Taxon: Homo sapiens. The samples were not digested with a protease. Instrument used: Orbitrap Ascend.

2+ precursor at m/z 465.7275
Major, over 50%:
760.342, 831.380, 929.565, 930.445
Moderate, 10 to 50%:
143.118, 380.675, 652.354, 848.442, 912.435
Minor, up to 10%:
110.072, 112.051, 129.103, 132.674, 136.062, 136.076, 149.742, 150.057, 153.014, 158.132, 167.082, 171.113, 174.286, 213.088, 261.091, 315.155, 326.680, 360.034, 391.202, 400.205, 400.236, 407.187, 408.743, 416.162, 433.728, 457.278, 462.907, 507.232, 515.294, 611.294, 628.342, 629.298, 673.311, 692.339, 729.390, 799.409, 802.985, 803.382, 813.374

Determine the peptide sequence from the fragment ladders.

The precursor at m/z 465.7275 with charge 2+ has a neutral mass of 929.440 Da.

y fragments, read from the C-terminus, starting with one water and one proton (19.018):
y1 150.057: +131.039 = M
y3 416.162: +266.105 = a gap that could be E + H
y5 673.311: +257.149 = a gap that could be E + K, or R + T
y6 760.342: +87.031 = S
y7 831.380: +71.038 = A
From the end of the y ladder to the whole peptide (MH+): 99.07 = V

b-ion ladder, read starting at the N-terminus, from a single proton (1.007):
b2 171.113: +170.106 = a gap that could be A + V, or G + L/I
b 515.294: +344.181 = an open gap
b 652.354: +137.060 = H
Mass difference, last b ion to MH+ minus H2O: 260.08 = a gap that could be E + M

Across the two ladders, b 652.354 to the complement of y 150.057: 129.04 = E

So far the sequence reads VAS[257.149]HEM, with masses in place of the unread parts.

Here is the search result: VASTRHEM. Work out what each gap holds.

TR weighs 257.149, for the gap of 257.149.
Its calculated mass is 929.439 Da, and the precursor gives 929.440.

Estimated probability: 99%
Assigned peaks: y7 831.380 | y6 760.342 | parent 930.445 | a2 143.118 | y6 2+ 380.675 | b6 652.354 | y5 673.311 | b7 2+ 391.202 | b2 171.113 | y7-H2O 2+ 407.187 | y2-H2O 261.091 | Imm-H 110.072 | b5 515.294 | y3 416.162 | y7-H2O 813.374 | b6 2+ 326.680 | y1 150.057